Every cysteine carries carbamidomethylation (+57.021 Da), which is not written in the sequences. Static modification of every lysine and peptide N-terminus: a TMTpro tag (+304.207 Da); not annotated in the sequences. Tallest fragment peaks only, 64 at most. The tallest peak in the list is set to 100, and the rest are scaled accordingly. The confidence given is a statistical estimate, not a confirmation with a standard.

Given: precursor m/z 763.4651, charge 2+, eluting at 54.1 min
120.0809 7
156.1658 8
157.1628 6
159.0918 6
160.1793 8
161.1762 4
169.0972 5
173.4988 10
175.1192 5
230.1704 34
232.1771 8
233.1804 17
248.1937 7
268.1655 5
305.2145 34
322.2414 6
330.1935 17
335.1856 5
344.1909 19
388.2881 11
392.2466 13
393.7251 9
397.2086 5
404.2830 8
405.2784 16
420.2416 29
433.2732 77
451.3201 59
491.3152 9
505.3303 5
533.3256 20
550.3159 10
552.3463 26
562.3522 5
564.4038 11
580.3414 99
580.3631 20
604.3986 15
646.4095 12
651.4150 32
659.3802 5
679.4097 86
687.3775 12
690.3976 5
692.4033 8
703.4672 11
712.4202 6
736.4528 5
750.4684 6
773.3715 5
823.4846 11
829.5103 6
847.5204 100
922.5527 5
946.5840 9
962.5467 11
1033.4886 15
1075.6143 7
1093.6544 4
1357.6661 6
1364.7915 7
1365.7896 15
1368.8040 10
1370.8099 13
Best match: QFVPAVEK
Posterior probability: 0.99
Alternative assignments: none found
Elemental formula: C59[13C]14H118N12[15N]4O18 | Calculated monoisotopic mass: 1524.9161 Da | Precursor error: -0.3 ppm | Share of listed intensity explained: 56% | Cleavages seen: 6 of 7 | From protein: Elongation factor G, mitochondrial (Gfm1, Q07803) | Taxon: Rattus norvegicus | Precursor neutral mass: 1524.916 Da | Order taken from the database: A5-V6
Fragment ions: 120.0809 = immonium F, 169.0972 = int PA, 268.1655 = int VPA, 305.2145 = cleaved tag, 397.2086 = int PAVE, 405.2784 = a1, 433.2732 = b1, 451.3201 = y1, 552.3463 = a2, 562.3522 = y2-H2O, 580.3414 = b2, 580.3631 = y2, 651.4150 = a3, 679.4097 = b3, 750.4684 = y4, 829.5103 = y5-H2O, 847.5204 = y5, 1075.6143 = b7, 1093.6544 = y7
Looks chimeric with: GTSHVFPINPYGGQPCVR, charge 3, m/z 764.06; its peaks: 175.1192 = y1, 550.3159 = b3, 687.3775 = b4, 773.3715 = y7, 1033.4886 = y9, 1357.6661 = y12

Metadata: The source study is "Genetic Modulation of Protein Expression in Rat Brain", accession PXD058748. This sample is of Rattus norvegicus origin. Experimental condition: material: whole brain. Protein cleavage by trypsin. MS2 spectra: HCD, acquired on Orbitrap Fusion.